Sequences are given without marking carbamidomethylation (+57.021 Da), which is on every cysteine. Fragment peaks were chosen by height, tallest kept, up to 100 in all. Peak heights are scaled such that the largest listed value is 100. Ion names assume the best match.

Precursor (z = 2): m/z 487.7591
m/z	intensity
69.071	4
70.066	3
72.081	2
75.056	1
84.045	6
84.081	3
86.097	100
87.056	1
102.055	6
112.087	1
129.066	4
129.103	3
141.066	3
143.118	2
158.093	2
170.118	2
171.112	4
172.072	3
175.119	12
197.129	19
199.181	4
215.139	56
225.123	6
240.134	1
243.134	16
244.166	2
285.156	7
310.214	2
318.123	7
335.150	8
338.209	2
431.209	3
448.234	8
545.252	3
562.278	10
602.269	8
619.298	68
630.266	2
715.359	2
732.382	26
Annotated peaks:
- 175.119: y1 +R
- 335.150: y2 +C
- 448.234: y3 +L
- 562.278: y4 +N
- 619.298: y5 +G
- 732.382: y6 +I
- 243.134: b2 +EL
- 158.093: y1-NH3
- 318.123: y2-NH3
- 431.209: y3-NH3
- 545.252: y4-NH3
- 602.269: y5-NH3
- 715.359: y6-NH3
- 225.123: b2-H2O
- 338.209: b3-H2O
- 102.055: a1
- 215.139: a2
- 143.118: internal-IG-CO
- 171.112: internal-IG
- 172.072: internal-GN
- 285.156: internal-IGN
- 84.045: imm(E-H2O)
- 86.097: imm(L/I)
- 87.056: imm(N)
- 112.087: imm(R-NH3)
ID: ELIGNLCR
Confidence: near certain
Modified residues: only the fixed ones | Formula: C40H71N13O13S | Precursor mass error: +2.2 ppm | Intensity explained: 87% | Cleavages seen: 6 of 7 | Measured neutral mass: 973.504 Da | Residues the ladder does not order: E1-L2

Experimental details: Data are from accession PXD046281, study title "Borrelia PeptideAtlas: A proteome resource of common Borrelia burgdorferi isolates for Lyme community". The sample under study is from Borreliella burgdorferi.